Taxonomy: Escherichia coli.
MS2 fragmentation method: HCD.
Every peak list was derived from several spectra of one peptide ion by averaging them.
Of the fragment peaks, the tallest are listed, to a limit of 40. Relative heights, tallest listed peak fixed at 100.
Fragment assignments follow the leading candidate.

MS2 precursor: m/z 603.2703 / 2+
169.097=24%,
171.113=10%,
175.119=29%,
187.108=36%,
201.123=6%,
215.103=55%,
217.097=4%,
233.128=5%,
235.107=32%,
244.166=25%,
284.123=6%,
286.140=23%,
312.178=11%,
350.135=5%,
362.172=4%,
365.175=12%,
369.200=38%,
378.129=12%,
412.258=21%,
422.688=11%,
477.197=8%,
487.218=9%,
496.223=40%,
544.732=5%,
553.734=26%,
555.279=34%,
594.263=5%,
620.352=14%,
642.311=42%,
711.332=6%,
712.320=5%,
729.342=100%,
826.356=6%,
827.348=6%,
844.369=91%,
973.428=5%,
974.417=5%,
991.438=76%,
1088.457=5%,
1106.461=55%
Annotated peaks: y_1 175.119 | y_2 312.178 | y_3 369.200 | y_4 555.279 | y_5 642.311 | y_6 729.342 | y_6++ 365.175 | y_7 844.369 | y_7++ 422.688 | y_8 991.438 | y_8++ 496.223 | y_9 1106.461 | y_9++ 553.734 | b_2 215.103 | b_3 362.172 | b_4 477.197 | y_6-H2O 711.332 | y_6-NH3 712.320 | y_7-H2O 826.356 | y_7-NH3 827.348 | y_8-H2O 973.428 | y_8-NH3 974.417 | y_8-H2O++ 487.218 | y_9-H2O 1088.457 | y_9-H2O++ 544.732 | a_2 187.108 | precursor-H2O++ 594.263 | int FDS 350.135 | int DFD 378.129
Peptide: VDFDSSWGHR
Estimated probability: 0.99
PTMs: none; Elemental formula: C53H72N16O17; Calculated monoisotopic mass: 1204.5261 Da; Organism: Escherichia coli; Order not fixed by the main ion series: none